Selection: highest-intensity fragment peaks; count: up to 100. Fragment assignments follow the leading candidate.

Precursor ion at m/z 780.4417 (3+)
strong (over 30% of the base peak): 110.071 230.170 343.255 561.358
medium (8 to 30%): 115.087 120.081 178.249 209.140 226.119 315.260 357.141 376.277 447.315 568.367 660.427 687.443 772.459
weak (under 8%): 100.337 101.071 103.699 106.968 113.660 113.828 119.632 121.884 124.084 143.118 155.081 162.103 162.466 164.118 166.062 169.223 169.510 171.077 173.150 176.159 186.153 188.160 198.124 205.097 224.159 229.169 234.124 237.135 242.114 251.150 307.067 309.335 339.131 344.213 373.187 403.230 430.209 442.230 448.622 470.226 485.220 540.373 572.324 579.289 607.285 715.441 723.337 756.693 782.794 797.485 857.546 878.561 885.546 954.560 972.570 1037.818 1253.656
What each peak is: 230.170: tag ion, 110.071: imm(H), 343.255: b1, 561.358: y3, 315.260: a1, 568.367: b3, 226.119: int. PQ, 660.427: y4, 357.141: int. PGSD, 772.459: b5, 376.277: y1, 120.081: imm(F), 447.315: y2, 687.443: a4, 209.140: int. HV-CO, 715.441: b4, 198.124: int. PQ-CO, 607.285: int. PGSDLH, 797.485: y5, 430.209: int. PQFG, 373.187: int. PQF, 251.150: int. LH, 885.546: b6, 155.081: int. PG, 972.570: b7, 237.135: int. HV, 242.114: int. PGS, 540.373: a3, 857.546: a6, 470.226: int. PGSDL, 954.560: b7-H2O, 205.097: int. FG, 224.159: y2 2+, 101.071: imm(Q)
Suggested sequence: [TMT6plex]-LPQFGISTPGSDLHVNAK[TMT6plex] (confidence 99%)
Calculated mass: 2338.3051 Da
Mass error: -0.8 ppm
Intensity explained: 76%
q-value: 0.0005
Order taken from the database: P2-Q3, T8-L13

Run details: Taxonomy: Homo sapiens. Conditions of this sample: material: secretome (cell culture supernatant). Protease for the digest: trypsin. The experiment used Q Exactive as its mass spectrometer.